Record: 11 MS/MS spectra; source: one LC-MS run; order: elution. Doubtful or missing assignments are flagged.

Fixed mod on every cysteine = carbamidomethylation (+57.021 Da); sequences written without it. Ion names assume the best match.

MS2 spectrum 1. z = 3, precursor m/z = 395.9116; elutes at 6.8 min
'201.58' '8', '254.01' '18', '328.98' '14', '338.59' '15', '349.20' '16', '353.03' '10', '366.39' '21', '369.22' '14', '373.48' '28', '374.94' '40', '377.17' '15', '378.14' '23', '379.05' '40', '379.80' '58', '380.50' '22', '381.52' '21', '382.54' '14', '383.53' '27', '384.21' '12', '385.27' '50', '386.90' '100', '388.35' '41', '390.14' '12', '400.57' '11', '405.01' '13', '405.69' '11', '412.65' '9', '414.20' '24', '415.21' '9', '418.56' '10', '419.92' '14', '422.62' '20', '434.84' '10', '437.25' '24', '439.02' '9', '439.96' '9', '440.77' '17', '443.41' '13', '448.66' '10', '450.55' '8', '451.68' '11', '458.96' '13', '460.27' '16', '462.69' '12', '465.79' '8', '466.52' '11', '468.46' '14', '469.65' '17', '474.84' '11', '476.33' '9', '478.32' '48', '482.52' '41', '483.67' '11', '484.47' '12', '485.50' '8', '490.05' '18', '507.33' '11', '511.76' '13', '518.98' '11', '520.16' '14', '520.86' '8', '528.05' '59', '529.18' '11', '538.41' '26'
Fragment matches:
y4: 414.20
y8^2: 478.32
y9^2: 528.05
b6^2: 386.90
y4+i: 415.21
Candidates:
1) MVERKKPGLK: 0.35
2) anything else: 0.65
Precursor neutral mass: 1184.713 Da

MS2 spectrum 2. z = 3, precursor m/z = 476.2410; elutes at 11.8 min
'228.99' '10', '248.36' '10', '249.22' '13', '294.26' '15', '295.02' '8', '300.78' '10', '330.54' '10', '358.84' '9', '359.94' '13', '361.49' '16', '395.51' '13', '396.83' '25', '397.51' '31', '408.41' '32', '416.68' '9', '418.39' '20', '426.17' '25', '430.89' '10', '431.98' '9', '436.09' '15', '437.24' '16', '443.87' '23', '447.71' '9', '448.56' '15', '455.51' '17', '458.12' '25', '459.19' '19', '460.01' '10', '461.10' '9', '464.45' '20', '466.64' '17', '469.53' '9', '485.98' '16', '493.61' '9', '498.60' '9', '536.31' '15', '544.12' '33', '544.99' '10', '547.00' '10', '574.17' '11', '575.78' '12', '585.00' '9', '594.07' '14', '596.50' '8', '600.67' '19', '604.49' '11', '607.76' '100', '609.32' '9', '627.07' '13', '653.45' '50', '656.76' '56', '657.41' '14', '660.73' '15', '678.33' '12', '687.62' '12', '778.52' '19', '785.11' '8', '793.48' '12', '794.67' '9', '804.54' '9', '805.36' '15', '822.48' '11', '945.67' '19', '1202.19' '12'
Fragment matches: none
Candidates: unassigned
Precursor neutral mass: 1425.701 Da

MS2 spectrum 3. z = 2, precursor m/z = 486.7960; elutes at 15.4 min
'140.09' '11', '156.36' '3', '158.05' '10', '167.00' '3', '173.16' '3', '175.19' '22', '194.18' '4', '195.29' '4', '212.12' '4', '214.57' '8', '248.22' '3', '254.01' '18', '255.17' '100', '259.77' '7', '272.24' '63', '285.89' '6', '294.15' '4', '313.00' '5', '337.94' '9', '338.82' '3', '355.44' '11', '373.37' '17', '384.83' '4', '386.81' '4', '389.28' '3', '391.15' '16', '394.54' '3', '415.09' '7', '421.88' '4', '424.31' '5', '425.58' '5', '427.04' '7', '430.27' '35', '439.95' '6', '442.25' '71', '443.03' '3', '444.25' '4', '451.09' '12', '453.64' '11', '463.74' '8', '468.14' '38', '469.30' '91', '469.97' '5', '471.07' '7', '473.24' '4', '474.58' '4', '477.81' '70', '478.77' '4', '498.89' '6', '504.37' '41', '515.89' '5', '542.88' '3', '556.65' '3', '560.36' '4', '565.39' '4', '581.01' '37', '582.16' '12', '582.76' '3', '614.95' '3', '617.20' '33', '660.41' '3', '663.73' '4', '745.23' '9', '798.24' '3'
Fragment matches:
y1: 175.19
y3: 391.15
y4: 504.37
y5: 617.20
y6: 745.23
y6^2: 373.37
y7^2: 430.27
b4: 469.30
y1-NH3: 158.05
b4-H2O: 451.09
b5-NH3: 565.39
p-H2O^2: 477.81
Candidates:
1) LNKILSER: 0.90
Modifications: none; Protein's organism: Trichococcus patagoniensis; Precursor neutral mass: 971.577 Da; Residues whose order the peaks leave open: S6-E7

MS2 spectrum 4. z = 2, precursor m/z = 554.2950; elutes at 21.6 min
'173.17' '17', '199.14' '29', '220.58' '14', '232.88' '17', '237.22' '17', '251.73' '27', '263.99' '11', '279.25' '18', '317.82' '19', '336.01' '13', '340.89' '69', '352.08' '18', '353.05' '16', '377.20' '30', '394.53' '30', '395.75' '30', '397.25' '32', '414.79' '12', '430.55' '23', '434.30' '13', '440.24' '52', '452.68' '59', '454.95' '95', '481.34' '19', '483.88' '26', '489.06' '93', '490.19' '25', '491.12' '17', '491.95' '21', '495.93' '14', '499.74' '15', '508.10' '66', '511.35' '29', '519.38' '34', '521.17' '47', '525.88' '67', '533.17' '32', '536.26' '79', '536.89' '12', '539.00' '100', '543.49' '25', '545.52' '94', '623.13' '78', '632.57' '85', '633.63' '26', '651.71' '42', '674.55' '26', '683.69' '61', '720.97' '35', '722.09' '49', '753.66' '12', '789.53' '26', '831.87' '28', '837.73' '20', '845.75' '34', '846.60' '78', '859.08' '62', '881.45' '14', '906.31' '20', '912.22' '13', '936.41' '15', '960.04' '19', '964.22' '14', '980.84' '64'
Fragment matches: none
Candidates: none found
Precursor neutral mass: 1106.575 Da

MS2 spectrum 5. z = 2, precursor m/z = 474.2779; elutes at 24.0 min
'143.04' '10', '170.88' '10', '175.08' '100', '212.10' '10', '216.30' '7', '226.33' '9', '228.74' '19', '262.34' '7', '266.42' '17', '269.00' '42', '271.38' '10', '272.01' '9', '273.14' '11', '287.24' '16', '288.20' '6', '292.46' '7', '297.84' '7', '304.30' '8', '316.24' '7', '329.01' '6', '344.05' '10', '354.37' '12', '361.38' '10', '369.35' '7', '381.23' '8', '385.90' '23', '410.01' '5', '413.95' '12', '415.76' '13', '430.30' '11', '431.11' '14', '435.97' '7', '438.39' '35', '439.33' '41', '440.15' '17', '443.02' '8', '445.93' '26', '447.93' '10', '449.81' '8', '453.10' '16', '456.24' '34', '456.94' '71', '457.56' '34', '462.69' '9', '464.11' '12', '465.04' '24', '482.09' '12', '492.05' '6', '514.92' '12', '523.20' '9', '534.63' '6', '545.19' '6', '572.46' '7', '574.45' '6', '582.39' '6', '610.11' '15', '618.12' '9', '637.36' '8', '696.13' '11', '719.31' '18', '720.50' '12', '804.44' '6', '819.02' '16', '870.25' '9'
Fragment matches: none
Candidates: unidentified
Precursor neutral mass: 946.541 Da

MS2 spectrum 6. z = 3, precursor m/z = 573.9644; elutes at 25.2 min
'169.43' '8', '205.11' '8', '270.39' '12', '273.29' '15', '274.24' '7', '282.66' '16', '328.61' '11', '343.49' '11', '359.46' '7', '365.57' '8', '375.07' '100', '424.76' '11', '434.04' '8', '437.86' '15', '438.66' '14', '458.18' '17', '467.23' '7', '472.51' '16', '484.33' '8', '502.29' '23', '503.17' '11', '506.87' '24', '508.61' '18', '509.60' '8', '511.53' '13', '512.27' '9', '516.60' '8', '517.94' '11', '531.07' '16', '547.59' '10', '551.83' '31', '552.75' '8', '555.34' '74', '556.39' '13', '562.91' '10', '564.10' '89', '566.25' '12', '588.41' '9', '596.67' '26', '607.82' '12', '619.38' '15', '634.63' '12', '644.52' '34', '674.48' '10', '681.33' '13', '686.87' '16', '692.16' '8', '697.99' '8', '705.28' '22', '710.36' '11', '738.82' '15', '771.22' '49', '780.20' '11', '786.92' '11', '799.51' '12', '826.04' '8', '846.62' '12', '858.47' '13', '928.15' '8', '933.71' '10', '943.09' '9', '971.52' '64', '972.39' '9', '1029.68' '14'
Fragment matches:
y8^2: 437.86
b5: 484.33
b6: 555.34
b9^2: 472.51
b5-NH3: 467.23
b6+i: 556.39
Candidates:
1) GTTSHAYQPFVALAEK: 0.30
2) anything else: 0.70
Precursor neutral mass: 1718.871 Da

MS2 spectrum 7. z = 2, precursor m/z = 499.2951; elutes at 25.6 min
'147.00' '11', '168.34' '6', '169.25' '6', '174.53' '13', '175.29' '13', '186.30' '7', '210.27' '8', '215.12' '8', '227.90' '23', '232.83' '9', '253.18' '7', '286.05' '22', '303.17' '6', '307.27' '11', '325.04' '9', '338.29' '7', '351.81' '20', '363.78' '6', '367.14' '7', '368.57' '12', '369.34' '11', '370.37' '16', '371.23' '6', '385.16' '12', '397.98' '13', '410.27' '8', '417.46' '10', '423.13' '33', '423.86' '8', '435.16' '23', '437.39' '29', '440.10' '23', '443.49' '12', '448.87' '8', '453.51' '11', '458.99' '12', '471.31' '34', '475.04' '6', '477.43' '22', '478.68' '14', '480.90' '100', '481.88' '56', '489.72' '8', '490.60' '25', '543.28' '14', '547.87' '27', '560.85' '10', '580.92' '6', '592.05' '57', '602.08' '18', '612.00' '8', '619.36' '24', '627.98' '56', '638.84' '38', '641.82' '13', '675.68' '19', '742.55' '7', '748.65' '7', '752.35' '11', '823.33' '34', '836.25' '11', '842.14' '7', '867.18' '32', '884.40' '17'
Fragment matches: none
Candidates: unidentified
Precursor neutral mass: 996.576 Da

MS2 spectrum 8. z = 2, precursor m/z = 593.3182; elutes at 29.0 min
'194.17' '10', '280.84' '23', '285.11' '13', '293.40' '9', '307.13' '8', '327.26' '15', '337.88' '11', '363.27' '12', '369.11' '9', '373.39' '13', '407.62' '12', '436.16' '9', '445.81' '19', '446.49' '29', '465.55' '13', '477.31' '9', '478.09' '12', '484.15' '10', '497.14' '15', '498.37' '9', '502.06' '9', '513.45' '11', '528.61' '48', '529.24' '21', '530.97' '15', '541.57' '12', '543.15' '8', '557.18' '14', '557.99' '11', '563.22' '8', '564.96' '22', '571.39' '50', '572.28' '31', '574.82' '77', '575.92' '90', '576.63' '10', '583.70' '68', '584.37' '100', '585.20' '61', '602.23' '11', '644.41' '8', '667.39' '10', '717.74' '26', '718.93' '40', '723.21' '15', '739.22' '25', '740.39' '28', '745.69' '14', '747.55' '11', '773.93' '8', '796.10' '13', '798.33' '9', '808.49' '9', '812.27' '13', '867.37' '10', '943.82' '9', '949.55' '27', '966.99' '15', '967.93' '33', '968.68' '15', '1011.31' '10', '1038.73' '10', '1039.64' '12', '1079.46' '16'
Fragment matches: none
Candidates: no confident match
Precursor neutral mass: 1184.622 Da

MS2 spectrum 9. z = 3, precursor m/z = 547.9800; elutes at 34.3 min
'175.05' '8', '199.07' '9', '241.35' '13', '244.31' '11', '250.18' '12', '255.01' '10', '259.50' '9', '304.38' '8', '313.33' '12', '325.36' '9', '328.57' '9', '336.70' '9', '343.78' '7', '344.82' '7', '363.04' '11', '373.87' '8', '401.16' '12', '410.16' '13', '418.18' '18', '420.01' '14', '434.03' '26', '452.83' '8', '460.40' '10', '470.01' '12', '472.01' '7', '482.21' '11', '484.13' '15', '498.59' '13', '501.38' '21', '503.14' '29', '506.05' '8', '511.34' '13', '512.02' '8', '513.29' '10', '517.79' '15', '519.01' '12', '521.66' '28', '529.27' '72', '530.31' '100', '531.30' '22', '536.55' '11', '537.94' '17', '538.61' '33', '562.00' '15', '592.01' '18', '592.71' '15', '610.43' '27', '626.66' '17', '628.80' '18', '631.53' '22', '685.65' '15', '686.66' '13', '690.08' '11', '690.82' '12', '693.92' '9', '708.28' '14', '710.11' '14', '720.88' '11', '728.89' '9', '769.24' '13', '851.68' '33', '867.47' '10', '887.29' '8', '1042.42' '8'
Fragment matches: none
Candidates: no reliable match
Precursor neutral mass: 1640.918 Da

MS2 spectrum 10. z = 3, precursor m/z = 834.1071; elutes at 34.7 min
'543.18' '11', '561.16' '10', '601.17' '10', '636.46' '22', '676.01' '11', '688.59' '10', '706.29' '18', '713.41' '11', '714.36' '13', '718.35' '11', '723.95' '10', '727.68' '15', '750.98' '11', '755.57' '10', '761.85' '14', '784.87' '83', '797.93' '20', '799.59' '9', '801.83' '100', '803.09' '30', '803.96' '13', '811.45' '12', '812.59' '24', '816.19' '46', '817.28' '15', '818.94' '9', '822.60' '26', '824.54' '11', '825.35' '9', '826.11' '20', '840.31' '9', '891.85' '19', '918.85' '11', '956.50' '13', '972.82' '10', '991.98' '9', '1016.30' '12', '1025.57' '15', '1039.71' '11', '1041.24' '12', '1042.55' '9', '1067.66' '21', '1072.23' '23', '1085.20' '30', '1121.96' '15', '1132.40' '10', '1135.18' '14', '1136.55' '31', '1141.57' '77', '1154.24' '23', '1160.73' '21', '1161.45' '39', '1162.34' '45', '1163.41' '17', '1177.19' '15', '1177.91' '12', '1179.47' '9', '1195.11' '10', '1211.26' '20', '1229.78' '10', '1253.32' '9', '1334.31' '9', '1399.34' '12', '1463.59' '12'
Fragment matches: none
Candidates: unknown
Precursor neutral mass: 2499.299 Da

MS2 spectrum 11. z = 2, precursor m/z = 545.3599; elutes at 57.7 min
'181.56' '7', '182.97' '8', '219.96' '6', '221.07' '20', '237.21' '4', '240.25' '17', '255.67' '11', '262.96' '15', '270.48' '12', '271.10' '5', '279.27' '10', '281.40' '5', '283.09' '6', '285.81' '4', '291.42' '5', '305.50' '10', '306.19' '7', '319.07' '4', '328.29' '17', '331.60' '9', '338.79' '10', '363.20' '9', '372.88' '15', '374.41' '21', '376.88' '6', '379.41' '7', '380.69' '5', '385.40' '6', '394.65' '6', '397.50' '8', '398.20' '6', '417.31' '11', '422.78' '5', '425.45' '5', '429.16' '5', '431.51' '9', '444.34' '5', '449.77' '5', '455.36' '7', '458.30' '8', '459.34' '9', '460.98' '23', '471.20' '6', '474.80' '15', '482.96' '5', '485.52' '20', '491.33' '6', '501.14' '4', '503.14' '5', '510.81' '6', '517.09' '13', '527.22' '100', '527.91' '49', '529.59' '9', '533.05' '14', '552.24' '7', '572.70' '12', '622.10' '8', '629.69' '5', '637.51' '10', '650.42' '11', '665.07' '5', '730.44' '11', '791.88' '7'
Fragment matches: none
Candidates: no reliable match
Precursor neutral mass: 1088.705 Da

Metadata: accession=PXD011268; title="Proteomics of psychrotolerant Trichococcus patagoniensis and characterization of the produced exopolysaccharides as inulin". In terms of species, the sample is from Trichococcus patagoniensis. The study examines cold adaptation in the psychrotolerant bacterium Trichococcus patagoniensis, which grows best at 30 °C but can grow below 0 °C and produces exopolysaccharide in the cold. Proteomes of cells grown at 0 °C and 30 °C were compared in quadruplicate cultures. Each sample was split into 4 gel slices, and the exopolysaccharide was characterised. Recorded for this sample: strain: DSM 18806T; material: cells; treatment: growth at 0 °C; extract: French press lysate, in-gel tryptic digest; fraction: gel slice d. enzyme=trypsin. Mass spectrometer LTQ Orbitrap, fragmentation CID. Fragment m/z values are accurate only to about 0.5.